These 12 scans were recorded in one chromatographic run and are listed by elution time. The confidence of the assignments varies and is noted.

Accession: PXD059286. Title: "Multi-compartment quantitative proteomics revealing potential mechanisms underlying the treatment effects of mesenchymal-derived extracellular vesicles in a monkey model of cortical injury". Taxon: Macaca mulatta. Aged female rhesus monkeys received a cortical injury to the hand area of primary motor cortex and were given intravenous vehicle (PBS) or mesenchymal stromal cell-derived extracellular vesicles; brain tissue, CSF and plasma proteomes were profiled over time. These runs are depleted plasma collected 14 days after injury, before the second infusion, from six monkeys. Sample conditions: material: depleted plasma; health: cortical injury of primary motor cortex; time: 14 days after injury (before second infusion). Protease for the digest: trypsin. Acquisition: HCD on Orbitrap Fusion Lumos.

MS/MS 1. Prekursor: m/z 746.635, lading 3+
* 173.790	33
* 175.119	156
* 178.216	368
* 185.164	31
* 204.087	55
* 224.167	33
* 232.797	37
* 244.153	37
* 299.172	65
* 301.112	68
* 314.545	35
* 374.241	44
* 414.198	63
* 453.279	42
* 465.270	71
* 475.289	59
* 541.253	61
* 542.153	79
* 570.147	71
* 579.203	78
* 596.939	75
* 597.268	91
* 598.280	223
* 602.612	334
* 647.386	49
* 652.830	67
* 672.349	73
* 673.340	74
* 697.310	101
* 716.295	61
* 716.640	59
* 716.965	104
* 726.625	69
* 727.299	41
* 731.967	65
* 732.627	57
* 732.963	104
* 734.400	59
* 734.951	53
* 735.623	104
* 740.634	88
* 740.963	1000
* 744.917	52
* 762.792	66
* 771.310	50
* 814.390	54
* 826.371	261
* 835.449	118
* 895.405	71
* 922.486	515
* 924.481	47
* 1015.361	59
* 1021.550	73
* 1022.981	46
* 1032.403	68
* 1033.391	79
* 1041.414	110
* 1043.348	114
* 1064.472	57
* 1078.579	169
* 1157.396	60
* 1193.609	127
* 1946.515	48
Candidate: C[+39.9949]C[+57.0215]EHGMRENPMRFSC[+57.0215]QR (prob. 0.35)
Fragment matches: y1 = 175.119; y8^2 = 541.253; a4 = 542.153; b4 = 570.147; b9^2 = 579.203; y9^2 = 598.280; y14^3 = 602.612; y5 = 697.310; parent-H2O^3 = 740.634; parent-NH3^3 = 740.963; b12-NH3^2 = 762.792; b12^2 = 771.310; y13-NH3^2 = 826.371; a8 = 1015.361; b16^2 = 1032.403; b8 = 1043.348; y8-NH3 = 1064.472; b9 = 1157.396

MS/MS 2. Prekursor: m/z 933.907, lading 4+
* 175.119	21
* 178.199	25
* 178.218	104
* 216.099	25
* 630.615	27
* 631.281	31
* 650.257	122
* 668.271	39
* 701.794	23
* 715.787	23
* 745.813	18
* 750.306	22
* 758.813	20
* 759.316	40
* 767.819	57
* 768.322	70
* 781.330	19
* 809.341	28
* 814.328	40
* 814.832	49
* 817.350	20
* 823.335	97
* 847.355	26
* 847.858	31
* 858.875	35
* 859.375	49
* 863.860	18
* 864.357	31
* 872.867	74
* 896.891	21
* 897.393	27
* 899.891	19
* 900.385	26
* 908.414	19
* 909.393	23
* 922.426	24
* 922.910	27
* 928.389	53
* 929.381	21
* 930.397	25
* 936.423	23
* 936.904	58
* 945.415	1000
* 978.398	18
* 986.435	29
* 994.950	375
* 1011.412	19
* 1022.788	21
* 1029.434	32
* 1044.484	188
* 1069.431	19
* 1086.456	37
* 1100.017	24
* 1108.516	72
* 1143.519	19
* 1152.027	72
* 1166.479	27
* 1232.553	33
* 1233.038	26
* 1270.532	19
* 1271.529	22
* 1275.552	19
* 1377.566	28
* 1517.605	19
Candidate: C[+39.9949]VC[+57.0215]KHPYTGPSC[+57.0215]SQVVPVC[+57.0215]RPNPC[+57.0215]QNSGTC[+57.0215]SR (prob. 0.70)
Fragment matches: y1 = 175.119; SQ internal = 216.099; y16^3 = 630.615; b5-H2O = 650.257; b5 = 668.271; b12^2 = 715.787; b13-H2O^2 = 750.306; y13-NH3^2 = 758.813; b13^2 = 759.316; y7 = 781.330; b14-H2O^2 = 814.328; b14-NH3^2 = 814.832; b14^2 = 823.335; y14^2 = 847.355; y14^2 isotope = 847.858; b15-H2O^2 = 863.860; b15-NH3^2 = 864.357; b15^2 = 872.867; y15^2 = 896.891; y15^2 isotope = 897.393; a7 = 900.385; y8 = 909.393; b7 = 928.389; y16-H2O^2 = 936.423; y16-NH3^2 = 936.904; y16^2 = 945.415; y17-NH3^2 = 986.435; y17^2 = 994.950; b8-H2O = 1011.412; b26^3 = 1022.788; b8 = 1029.434; y18^2 = 1044.484; y9 = 1069.431; b9 = 1086.456; y19-NH3^2 = 1100.017; y19^2 = 1108.516; y20-NH3^2 = 1143.519; y20^2 = 1152.027; y10 = 1166.479; b11 = 1270.532; b11 isotope = 1271.529; y22^2 = 1275.552; y12 = 1377.566; b13 = 1517.605

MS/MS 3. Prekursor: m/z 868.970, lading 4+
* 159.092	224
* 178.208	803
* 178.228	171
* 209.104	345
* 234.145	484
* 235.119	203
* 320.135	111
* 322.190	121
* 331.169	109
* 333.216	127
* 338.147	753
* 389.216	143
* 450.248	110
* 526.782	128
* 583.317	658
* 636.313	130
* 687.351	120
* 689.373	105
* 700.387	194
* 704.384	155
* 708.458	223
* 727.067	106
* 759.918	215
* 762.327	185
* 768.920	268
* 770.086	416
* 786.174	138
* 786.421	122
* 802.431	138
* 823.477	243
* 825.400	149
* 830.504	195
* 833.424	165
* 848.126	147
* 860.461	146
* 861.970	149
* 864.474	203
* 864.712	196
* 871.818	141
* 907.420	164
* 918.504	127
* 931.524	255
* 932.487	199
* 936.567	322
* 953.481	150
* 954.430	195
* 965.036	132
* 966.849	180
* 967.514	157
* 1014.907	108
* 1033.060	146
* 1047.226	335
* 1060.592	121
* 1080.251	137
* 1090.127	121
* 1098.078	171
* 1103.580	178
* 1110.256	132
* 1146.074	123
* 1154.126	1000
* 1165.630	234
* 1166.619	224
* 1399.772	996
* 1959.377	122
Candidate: SSRPSFYKVILGAHREVHLEPHVQEIEVSK at M+1 (prob. 0.70) or SSRPSFYKVILGAHREVHLEPHVQ[+0.9840]EIEVSK (prob. 0.20)
Fragment matches for the leading candidate: y2 = 234.145; b3 = 331.169; y3 = 333.216; b10^3 = 389.216; b9^2 = 526.782; b10^2 = 583.317; y6-NH3 = 687.351; y17^3 = 689.373; y6 = 704.384; y27^4 = 786.174; y27^4 isotope = 786.421; b7 = 825.400; parent-NH3^4 = 864.474; y8 = 931.524; b8 = 953.481; b18^2 = 1033.060; b27^3 = 1047.226; b28^3 = 1080.251; b20^2 = 1154.126; b10 = 1165.630

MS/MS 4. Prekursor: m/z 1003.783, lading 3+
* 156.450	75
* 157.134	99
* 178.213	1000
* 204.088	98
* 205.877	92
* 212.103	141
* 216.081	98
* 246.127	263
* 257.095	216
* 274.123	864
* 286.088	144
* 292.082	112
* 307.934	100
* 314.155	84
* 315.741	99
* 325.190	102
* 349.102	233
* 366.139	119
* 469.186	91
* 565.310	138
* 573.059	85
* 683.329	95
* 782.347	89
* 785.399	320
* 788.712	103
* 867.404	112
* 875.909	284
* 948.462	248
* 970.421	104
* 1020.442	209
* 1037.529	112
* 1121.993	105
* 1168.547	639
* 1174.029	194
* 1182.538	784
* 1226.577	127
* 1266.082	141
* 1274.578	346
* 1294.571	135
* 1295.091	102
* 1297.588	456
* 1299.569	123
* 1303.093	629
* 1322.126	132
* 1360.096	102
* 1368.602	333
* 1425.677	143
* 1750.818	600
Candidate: LC[+57.0215]MGPSPNLC[+57.0215]EPNNKEGYYGYTGAFR[+14.0157] (prob. 0.35)
Fragment matches: PN internal = 212.103; a2 = 246.127; b2 = 274.123; PNL internal = 325.190; C[+57.0215]MG internal = 349.102; y5 = 565.310; y7 = 785.399; y15-NH3^2 = 867.404; y15^2 = 875.909; y8 = 948.462; y17^2 = 1020.442; y10 = 1168.547; y20-NH3^2 = 1174.029; y20^2 = 1182.538; y22-NH3^2 = 1266.082; y22^2 = 1274.578; y23-NH3^2 = 1294.571; y11 = 1297.588; y23^2 = 1303.093; y24-NH3^2 = 1360.096; y24^2 = 1368.602; y12 = 1425.677; y15 = 1750.818

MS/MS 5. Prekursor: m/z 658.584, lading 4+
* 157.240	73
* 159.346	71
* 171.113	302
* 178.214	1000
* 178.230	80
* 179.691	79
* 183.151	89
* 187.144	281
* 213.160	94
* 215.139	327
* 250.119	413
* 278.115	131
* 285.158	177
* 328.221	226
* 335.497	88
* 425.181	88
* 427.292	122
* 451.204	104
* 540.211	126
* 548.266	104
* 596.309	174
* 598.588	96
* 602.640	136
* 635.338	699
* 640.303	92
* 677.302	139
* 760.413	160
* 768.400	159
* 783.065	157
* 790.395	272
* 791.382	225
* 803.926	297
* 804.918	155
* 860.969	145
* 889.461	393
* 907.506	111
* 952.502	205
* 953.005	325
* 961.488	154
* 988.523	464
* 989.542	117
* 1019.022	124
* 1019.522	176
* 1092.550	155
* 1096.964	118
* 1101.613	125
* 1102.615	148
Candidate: VANYFDW[+15.9949]ISYHVGRPLISQHNV (prob. 0.40)
Fragment matches: b2 = 171.113; b3 = 285.158; NYF internal = 425.181; NYFD internal = 540.211; y13^2 = 760.413; y19^3 = 783.065; y14^2 = 803.926; y8 = 907.506; y16-H2O^2 = 952.502; y16-NH3^2 = 953.005; y16^2 = 961.488; y17^2 = 1019.022; y17^2 isotope = 1019.522; y18^2 = 1092.550; y10-H2O = 1102.615

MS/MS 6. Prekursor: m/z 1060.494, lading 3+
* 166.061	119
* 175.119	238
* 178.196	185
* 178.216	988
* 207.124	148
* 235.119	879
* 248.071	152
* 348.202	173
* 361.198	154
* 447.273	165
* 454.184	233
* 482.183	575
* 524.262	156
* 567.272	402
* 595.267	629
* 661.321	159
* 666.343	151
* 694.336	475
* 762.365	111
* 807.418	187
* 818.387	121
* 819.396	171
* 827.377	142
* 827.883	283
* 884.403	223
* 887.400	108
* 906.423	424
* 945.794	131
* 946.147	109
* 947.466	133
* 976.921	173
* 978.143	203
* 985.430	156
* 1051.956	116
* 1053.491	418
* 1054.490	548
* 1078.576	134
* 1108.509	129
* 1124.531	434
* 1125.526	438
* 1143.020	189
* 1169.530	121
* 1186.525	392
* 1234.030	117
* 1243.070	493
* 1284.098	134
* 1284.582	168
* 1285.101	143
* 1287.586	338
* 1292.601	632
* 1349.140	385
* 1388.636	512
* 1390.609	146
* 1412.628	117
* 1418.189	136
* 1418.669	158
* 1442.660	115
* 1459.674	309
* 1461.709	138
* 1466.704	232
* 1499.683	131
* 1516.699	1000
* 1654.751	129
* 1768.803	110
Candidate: C[+57.0215]SPHLVLSALMSDNHGATYAFSGTHYWR at M+1 (prob. 0.99)
Modified residues: carbamidomethylation on C1
Chemical formula: C141H204N40O41S2
Cleavages seen: 23 of 27
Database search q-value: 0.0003
Fragment matches: y1 = 175.119; PH-CO internal = 207.124; PH internal = 235.119; b2 = 248.071; PHL internal = 348.202; y2 = 361.198; PHLV internal = 447.273; a4 = 454.184; b4 = 482.183; y3 = 524.262; a5 = 567.272; b5 = 595.267; y4 = 661.321; a6 = 666.343; b6 = 694.336; y5 = 762.365; b7 = 807.418; y14-H2O^2 = 818.387; y6 = 819.396; y14^2 = 827.377; y14^2 isotope = 827.883; y15^2 = 884.403; b17-NH3^2 = 887.400; y7 = 906.423; b9-H2O = 947.466; y17-NH3^2 = 976.921; y17^2 = 985.430; y8 = 1053.491; parent-NH3^3 = 1054.490; b10 = 1078.576; y9 = 1124.531; y9 isotope = 1125.526; y20^2 = 1143.020; y21^2 = 1186.525; y22^2 = 1243.070; y23-NH3^2 = 1284.098; y10 = 1287.586; y23^2 = 1292.601; y24^2 = 1349.140; y11 = 1388.636; y12-NH3 = 1442.660; y12 = 1459.674; y13-NH3 = 1499.683; y13 = 1516.699

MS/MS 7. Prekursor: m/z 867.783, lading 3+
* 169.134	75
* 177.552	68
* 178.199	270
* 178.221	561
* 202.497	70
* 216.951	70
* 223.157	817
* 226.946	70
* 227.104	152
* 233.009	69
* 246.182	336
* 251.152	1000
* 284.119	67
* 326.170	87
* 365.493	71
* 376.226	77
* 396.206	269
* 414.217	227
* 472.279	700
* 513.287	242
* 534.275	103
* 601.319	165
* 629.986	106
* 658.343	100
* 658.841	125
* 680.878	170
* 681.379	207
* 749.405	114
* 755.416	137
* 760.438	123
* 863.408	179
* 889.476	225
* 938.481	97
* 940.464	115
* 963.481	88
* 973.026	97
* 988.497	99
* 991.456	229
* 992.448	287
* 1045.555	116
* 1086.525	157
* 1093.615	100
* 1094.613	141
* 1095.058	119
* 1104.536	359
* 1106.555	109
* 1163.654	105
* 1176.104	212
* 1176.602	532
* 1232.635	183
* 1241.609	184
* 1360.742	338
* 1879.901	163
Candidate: no confident match

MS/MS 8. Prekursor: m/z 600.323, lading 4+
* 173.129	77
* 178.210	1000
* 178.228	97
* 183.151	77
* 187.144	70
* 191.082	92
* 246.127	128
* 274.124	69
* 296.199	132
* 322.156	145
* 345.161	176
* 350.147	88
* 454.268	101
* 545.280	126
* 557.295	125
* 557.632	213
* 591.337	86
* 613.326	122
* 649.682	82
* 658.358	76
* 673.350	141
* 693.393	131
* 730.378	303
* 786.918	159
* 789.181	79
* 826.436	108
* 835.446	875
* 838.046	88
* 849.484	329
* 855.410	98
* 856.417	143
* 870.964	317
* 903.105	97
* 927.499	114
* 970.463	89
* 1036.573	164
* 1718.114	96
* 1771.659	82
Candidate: VTLAC[+57.0215]LAPLSGVHFQLW[+15.9949]RGEK (prob. 0.35)
Fragment matches: a2 = 173.129; b3-H2O = 296.199; LAC[+57.0215] internal = 345.161; PLSGV internal = 454.268; b5 = 545.280; y14^3 = 557.295; y14^3 isotope = 557.632; b6 = 658.358; y5-H2O = 673.350; y12^2 = 730.378; y13^2 = 786.918; b8 = 826.436; y14^2 = 835.446; y15^2 = 870.964; y16^2 = 927.499

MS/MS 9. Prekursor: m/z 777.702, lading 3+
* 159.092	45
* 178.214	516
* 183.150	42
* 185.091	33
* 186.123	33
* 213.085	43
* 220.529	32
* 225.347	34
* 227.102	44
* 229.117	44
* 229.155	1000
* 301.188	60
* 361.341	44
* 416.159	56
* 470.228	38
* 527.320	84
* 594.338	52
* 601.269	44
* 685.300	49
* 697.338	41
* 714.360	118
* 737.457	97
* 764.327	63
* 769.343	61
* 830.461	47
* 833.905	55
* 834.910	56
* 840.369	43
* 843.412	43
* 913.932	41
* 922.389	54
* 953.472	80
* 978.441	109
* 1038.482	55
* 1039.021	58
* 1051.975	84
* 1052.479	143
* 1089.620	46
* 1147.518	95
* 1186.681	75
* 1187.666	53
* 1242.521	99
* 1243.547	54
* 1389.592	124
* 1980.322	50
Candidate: GKWNDIPC[+57.0215]SSSHLALC[+57.0215]EFPI (prob. 0.90)
Modified residues: carbamidomethylation on C8 and carbamidomethylation on C16
Chemical formula: C103H155N27O31S2
Cleavages seen: 8 of 19
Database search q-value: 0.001
Fragment matches: imm(W) = 159.092; b2 = 186.123; y2 = 229.155; WND internal = 416.159; b5 = 601.269; b12^2 = 685.300; b6-NH3 = 697.338; b6 = 714.360; b15^2 = 833.905; b16^2 = 913.932; b17^2 = 978.441; b18^2 = 1051.975; b18^2 isotope = 1052.479

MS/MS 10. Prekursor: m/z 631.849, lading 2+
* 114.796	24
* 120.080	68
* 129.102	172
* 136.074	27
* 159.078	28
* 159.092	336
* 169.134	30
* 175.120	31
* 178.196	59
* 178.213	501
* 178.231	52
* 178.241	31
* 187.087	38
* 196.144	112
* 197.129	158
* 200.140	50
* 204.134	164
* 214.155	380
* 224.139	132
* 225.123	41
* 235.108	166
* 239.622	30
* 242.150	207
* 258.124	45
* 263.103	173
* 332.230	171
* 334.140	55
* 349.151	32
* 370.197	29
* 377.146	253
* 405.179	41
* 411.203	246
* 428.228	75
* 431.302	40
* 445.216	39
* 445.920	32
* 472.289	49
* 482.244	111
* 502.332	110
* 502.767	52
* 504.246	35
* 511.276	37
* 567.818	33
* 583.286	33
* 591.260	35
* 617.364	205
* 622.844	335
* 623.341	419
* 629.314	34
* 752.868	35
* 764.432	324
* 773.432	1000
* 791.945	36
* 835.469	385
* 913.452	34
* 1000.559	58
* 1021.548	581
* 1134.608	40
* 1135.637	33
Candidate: QLWAFDAVKGK (prob. 0.99)
Modified residues: none
Chemical formula: C60H91N15O15
Cleavages seen: 9 of 10
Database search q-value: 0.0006
Fragment matches: imm(F) = 120.080; y1-H2O = 129.102; imm(W) = 159.092; y2 = 204.134; a2 = 214.155; b2-H2O = 224.139; b2-NH3 = 225.123; FD-CO internal = 235.108; b2 = 242.150; WA internal = 258.124; FD internal = 263.103; y3 = 332.230; AFD internal = 334.140; AFDA internal = 405.179; b3-NH3 = 411.203; b3 = 428.228; y4 = 431.302; b4-NH3 = 482.244; y5 = 502.332; y9-NH3^2 = 502.767; y9^2 = 511.276; y10^2 = 567.818; y6 = 617.364; parent-H2O^2 = 622.844; parent-NH3^2 = 623.341; b5-NH3 = 629.314; y7 = 764.432; y8 = 835.469; b8-H2O = 913.452; y9 = 1021.548

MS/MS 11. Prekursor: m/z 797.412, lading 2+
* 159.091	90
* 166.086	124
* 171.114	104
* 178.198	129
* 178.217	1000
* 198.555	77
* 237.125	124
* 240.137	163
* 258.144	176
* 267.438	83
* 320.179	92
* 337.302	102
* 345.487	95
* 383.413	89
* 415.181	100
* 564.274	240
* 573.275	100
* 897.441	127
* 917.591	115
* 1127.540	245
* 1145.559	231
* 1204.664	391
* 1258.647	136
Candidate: DAVEKPQEFTIVAF (prob. 0.90)
Modified residues: none
Chemical formula: C74H112N16O23
Cleavages seen: 6 of 13
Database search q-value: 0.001
Fragment matches: y1 = 166.086; y2 = 237.125; a3 = 258.144; b4 = 415.181; b10-H2O^2 = 564.274; b10^2 = 573.275; b8 = 897.441; b10-H2O = 1127.540; b10 = 1145.559; b11 = 1258.647

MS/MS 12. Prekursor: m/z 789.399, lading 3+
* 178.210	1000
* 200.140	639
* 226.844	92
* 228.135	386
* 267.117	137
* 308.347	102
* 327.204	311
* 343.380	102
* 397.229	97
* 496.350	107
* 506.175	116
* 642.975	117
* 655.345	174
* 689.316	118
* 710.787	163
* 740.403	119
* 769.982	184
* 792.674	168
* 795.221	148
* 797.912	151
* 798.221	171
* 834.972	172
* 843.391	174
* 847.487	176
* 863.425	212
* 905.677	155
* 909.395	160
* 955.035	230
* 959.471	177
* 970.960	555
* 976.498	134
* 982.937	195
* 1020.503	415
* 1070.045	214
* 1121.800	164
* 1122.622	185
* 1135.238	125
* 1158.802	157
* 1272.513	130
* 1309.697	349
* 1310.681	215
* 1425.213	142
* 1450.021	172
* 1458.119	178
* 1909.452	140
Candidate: NIVVGC[+57.0215]EN[+0.9840]GLPVHLDESIFRP (prob. 0.90)
Modified residues: carbamidomethylation on C6 and deamidation on N8
Chemical formula: C104H164N28O33S
Cleavages seen: 8 of 20
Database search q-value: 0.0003
Fragment matches: a2 = 200.140; b2 = 228.135; b3 = 327.204; y11^2 = 655.345; y13^2 = 740.403; y14^2 = 797.912; y7 = 863.425; y8-NH3 = 959.471; y17^2 = 970.960; y8 = 976.498; y18^2 = 1020.503; y19^2 = 1070.045; y11 = 1309.697